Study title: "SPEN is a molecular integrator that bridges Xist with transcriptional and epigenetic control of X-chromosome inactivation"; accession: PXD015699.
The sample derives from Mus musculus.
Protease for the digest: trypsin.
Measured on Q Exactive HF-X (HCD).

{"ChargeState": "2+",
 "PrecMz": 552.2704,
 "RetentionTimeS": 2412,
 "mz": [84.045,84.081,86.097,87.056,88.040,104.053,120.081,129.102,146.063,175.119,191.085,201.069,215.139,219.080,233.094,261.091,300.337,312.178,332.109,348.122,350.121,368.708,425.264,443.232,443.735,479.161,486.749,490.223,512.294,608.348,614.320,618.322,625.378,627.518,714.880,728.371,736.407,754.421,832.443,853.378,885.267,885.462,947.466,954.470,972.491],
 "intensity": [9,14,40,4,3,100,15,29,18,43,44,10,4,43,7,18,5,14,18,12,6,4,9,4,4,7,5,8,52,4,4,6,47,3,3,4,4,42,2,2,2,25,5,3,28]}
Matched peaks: immonium M at 104.053, y4 at 512.294, y5 at 625.378, a2 at 191.085, y1 at 175.119, b2 at 219.080, y6 at 754.421, immonium L/I at 86.097, y8 at 972.491, y7 at 885.462, b3-H2O at 332.109, internal-ME at 261.091, y2 at 312.178, internal-SME at 348.122, b2-H2O at 201.069, y3 at 425.264, immonium E-H2O at 84.045, internal-ME-CO at 233.094, b4 at 479.161, b3 at 350.121, y8(2+) at 486.749, y7(2+) M+1 at 443.735, y7(2+) at 443.232, y6-H2O(2+) at 368.708, y5-NH3 at 608.348, y6-H2O at 736.407
Top hit: MSMEISIHR
Assignment confidence: high, 99%
Modified residues: none; Molecular formula: C45H78N14O14S2; Calculated monoisotopic mass: 1102.5263 Da; Source protein: Serine/threonine-protein kinase PLK1 (Plk1, Q07832); Position in protein: 98-106; Taxon: Mus musculus; Neutral mass: 1102.526 Da; Residues whose order the peaks leave open: none